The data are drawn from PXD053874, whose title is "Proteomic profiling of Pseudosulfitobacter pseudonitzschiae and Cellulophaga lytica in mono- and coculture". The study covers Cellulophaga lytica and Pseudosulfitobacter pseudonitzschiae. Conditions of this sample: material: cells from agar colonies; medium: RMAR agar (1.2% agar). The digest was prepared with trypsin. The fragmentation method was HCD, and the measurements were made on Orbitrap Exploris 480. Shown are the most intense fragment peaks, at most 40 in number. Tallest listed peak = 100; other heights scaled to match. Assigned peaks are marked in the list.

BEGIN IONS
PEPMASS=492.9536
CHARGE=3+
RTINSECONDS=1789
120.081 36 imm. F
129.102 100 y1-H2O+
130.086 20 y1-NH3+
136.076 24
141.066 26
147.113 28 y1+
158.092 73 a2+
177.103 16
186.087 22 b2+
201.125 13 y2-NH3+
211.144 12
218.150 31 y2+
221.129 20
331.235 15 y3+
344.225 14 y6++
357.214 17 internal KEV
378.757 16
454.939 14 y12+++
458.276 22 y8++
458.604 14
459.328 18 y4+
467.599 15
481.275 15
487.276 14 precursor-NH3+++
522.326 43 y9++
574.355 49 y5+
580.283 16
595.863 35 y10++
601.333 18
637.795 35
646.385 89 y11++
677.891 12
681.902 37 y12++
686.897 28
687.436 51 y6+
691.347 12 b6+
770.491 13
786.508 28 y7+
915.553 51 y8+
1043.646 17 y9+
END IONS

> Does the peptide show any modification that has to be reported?
No, there is none to report.

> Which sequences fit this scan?
1) NATFKEVLDKIAK | near certain, 99%